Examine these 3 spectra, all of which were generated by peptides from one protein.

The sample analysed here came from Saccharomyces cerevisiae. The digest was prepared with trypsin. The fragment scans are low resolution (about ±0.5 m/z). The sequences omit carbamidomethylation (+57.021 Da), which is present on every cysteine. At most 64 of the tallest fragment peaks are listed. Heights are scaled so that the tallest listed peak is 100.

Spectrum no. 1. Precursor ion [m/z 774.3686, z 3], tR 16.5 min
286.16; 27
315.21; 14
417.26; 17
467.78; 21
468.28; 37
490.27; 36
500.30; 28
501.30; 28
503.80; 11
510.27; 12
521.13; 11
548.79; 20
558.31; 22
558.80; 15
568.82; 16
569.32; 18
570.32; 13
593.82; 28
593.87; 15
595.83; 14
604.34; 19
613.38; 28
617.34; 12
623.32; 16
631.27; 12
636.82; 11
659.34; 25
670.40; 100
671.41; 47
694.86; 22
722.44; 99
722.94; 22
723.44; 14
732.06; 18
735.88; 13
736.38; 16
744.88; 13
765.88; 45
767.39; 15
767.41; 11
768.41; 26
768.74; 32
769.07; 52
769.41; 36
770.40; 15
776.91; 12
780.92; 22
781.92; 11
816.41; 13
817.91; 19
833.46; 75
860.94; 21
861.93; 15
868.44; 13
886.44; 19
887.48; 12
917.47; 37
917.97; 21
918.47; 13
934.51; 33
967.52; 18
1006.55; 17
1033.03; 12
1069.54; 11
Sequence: EAYANHVTEVAMATYGLSHTR - probable, 95% / ESYANHLAEVAMATYGLSHTR - unlikely, 5%
Identified fragments for the leading candidate:
m/z 417.26: b4-H2O or y7++
m/z 467.78: y8++
m/z 500.30: y4
m/z 548.79: b10-H2O++
m/z 568.82: y10++
m/z 604.34: y11++
m/z 613.38: y5
m/z 670.40: y6
m/z 671.41: y6 isotope
m/z 735.88: b14-H2O++
m/z 744.88: b14++
m/z 767.39: b7-H2O
m/z 769.07: y14++
m/z 816.41: y7-NH3
m/z 833.46: y7
m/z 868.44: b8-H2O
m/z 886.44: b8
m/z 887.48: b8 isotope
m/z 917.47: y8-NH3
m/z 934.51: y8

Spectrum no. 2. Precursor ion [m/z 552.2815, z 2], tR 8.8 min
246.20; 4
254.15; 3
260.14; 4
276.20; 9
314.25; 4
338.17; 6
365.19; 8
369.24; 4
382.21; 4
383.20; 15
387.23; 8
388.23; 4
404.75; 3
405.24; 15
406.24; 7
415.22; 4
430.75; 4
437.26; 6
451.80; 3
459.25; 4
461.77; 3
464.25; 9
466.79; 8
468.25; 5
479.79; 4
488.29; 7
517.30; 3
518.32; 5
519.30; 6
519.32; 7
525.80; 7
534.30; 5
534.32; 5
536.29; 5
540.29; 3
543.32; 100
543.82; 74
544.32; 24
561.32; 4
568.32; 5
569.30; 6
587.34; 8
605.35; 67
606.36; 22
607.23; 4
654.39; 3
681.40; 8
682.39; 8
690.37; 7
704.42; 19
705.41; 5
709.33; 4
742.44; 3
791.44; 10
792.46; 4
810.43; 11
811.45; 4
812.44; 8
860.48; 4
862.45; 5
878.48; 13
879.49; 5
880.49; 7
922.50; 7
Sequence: QPSSVSIEEK - confident, 99%
Identified fragments:
m/z 276.20: y2
m/z 382.21: b4-H2O
m/z 383.20: b4-NH3
m/z 387.23: y3-H2O or y7-H2O++
m/z 405.24: y3
m/z 518.32: y4
m/z 543.32: precursor-H2O++
m/z 568.32: b6-H2O
m/z 569.30: b6-NH3
m/z 587.34: y5-H2O
m/z 605.35: y5
m/z 606.36: y5 isotope
m/z 681.40: b7-H2O
m/z 704.42: y6
m/z 705.41: y6 isotope
m/z 791.44: y7
m/z 792.46: y7 isotope
m/z 810.43: b8-H2O
m/z 860.48: y8-H2O
m/z 878.48: y8
m/z 879.49: y8 isotope

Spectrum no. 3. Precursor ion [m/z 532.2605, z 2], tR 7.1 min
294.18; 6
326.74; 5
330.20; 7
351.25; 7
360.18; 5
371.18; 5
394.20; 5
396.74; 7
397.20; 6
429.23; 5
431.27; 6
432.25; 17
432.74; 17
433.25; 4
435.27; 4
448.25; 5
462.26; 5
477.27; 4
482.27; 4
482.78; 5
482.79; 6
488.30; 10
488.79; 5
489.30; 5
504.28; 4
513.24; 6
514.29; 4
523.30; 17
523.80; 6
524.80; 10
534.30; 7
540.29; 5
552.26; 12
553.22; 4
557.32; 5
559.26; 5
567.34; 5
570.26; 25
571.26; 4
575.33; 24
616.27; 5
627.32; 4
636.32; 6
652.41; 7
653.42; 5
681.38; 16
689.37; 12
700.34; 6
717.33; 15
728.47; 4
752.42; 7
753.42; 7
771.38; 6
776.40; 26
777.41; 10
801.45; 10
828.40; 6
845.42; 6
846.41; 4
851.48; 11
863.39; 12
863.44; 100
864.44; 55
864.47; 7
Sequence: SISSNSHGFK - confident, 99%
Identified fragments:
m/z 294.18: y2
m/z 351.25: y3
m/z 432.25: y8++
m/z 488.30: y4
m/z 523.30: precursor-H2O++
m/z 557.32: y5-H2O
m/z 559.26: b6-NH3
m/z 575.33: y5
m/z 689.37: y6
m/z 752.42: b8-H2O
m/z 753.42: b8-NH3
m/z 776.40: y7
m/z 777.41: y7 isotope
m/z 845.42: y8-H2O
m/z 863.44: y8
m/z 864.44: y8 isotope

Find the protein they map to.
ATP-dependent permease PDR15 (PDR15, Q04182).